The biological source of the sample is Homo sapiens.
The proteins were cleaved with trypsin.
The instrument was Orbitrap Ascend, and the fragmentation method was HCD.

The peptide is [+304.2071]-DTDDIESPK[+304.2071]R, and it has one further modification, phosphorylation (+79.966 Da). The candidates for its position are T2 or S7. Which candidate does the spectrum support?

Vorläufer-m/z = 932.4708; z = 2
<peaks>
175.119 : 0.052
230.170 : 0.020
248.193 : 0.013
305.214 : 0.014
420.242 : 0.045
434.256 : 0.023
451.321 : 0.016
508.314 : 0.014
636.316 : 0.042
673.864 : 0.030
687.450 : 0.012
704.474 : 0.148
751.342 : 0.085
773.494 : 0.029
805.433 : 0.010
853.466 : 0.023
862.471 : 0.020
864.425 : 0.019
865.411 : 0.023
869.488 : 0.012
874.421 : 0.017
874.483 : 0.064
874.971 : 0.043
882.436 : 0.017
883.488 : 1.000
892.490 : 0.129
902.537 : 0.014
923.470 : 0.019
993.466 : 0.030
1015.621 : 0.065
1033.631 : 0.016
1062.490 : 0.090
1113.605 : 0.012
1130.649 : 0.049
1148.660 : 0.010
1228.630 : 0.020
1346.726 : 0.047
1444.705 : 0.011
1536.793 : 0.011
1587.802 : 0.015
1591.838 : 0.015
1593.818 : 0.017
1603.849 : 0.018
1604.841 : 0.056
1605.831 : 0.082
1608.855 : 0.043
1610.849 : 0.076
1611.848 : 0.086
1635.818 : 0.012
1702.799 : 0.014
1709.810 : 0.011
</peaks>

The site of modification is S7; the peptide is [+304.2071]-DTDDIES[+79.9663]PK[+304.2071]R. Ion evidence (b(3) at 636.316, b(4) at 751.342 and b(6) at 993.466) fits S7, not T2.

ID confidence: 99%
Assigned peaks:
  175.119 y(1) +R
  704.474 y(3) +PK[+304.2071]
  1113.605 y(6) +IES[+79.9663]
  1228.630 y(7) +D
  1444.705 y(9) +TD
  420.242 b(1) +[+304.2071]-D
  636.316 b(3) +TD
  751.342 b(4) +D
  864.425 b(5) +I
  993.466 b(6) +E
  687.450 y(3)-17
  773.494 y(4)-98
  853.466 y(4)-18
  902.537 y(5)-98
  1015.621 y(6)-98
  508.314 y(6)-98^2
  1130.649 y(7)-98
  1346.726 y(9)-98
  673.864 y(9)-98^2
  1062.490 b(7)-98
  1591.838 b(9)-98
  883.488 p-98^2
  923.470 p-18^2
  305.214 tag ion